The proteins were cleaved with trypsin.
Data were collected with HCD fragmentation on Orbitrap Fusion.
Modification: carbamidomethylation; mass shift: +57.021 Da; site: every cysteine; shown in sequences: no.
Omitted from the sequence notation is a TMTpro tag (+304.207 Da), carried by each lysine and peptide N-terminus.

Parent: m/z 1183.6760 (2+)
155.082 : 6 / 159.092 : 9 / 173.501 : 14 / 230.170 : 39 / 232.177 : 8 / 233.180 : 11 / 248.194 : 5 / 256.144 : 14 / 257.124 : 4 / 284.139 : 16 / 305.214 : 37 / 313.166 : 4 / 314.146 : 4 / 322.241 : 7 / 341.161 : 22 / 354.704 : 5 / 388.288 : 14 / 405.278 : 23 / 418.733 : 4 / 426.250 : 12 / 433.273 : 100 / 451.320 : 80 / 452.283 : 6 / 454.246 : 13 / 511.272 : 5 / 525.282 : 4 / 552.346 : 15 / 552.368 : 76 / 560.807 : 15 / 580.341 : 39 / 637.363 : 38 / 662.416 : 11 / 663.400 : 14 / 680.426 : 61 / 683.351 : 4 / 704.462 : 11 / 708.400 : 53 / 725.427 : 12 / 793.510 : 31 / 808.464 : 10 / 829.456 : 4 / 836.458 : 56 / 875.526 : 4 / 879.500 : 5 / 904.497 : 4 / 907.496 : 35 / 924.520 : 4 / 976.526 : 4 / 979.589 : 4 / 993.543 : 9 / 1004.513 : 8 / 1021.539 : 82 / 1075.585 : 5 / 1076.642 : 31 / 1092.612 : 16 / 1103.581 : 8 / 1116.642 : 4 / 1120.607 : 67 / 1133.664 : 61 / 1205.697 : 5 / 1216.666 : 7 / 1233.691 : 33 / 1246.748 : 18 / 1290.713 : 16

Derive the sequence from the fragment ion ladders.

In neutral form, the 2+ precursor at m/z 1183.6760 has a mass of 2365.337 Da.

Take water plus a proton (19.018) as the start and read the y series from the C-terminus:
y1 451.320: +432.302 = K(+304.21)
y2 552.368: +101.048 = T
y3 680.426: +128.058 = Q
y4 793.510: +113.084 = L/I
y5 979.589: +186.079 = W
y6 1076.642: +97.053 = P
y7 1133.664: +57.022 = G
y8 1246.748: +113.084 = L/I
From the last y ion to the whole peptide (MH+): 1119.60 = a gap (residues unknown)

Take a proton (1.007) as the start and read the b series from the N-terminus:
b1 433.273: +432.266 = Q with the terminal +304.21
b2 580.341: +147.068 = F
b3 637.363: +57.022 = G
b4 708.400: +71.037 = A
b5 836.458: +128.058 = Q
b6 907.496: +71.038 = A
b7 1021.539: +114.043 = N
b8 1120.607: +99.068 = V
b9 1233.691: +113.084 = L/I
b10 1290.713: +57.022 = G

The match is the peptide QFGAQANVIGPWIQTK. Its calculated mass is 2365.340 Da. The steps do not tell L from I, so the letters chosen there are not shown by the ladders.

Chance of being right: 99%
Fragment matches: 433.273: b1, 1021.539: b7, 451.320: y1, 552.368: y2, 1120.607: b8, 1133.664: y7, 680.426: y3, 836.458: b5, 708.400: b4, 580.341: b2, 637.363: b3, 305.214: whole tag, 907.496: b6, 1233.691: b9, 1076.642: y6, 793.510: y4, 405.278: a1, 341.161: internal GPW, 1246.748: y8, 1092.612: a8, 1290.713: b10, 284.139: internal PW, 552.346: a2, 663.400: y3-NH3, 256.144: internal PW-CO, 454.246: internal IGPW, 662.416: y3-H2O, 808.464: a5, 993.543: a7, 159.092: imm W, 1103.581: b8-NH3, 1004.513: b7-NH3, 1216.666: b9-NH3, 155.082: internal GP, 1205.697: a9, 879.500: a6, 1116.642: y7-NH3, 979.589: y5, 314.146: internal QAN, 257.124: internal GAQ, 525.282: internal PWIQ